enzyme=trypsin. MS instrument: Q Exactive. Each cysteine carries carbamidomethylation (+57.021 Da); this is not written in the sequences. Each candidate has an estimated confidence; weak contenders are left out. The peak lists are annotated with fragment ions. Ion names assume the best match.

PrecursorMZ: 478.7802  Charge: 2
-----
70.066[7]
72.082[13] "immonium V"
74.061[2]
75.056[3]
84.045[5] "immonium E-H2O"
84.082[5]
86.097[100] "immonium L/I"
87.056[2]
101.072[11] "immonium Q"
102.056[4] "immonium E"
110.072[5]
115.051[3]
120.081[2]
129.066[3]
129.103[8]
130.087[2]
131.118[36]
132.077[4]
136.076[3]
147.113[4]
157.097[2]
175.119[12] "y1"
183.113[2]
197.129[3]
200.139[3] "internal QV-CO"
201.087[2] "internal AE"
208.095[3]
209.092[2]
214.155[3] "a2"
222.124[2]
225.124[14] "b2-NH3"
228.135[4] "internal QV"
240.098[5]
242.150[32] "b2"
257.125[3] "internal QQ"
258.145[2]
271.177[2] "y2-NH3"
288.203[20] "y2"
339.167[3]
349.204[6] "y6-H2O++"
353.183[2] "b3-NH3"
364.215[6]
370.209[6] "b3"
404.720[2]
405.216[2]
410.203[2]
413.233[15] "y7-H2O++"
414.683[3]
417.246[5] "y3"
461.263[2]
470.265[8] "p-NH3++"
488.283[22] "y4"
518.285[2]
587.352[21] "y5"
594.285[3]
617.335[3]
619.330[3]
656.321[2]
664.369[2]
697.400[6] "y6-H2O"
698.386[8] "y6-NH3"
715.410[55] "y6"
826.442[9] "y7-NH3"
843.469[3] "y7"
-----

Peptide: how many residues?
Peptide length = 8 residues.

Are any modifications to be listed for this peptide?
Negative.

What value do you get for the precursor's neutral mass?
Neutral mass = 2 × (m/z − 1.00728) = 955.546 Da.

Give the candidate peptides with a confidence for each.
LQQVAEIR [secure, 99%]

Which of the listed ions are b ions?
b2 and b3.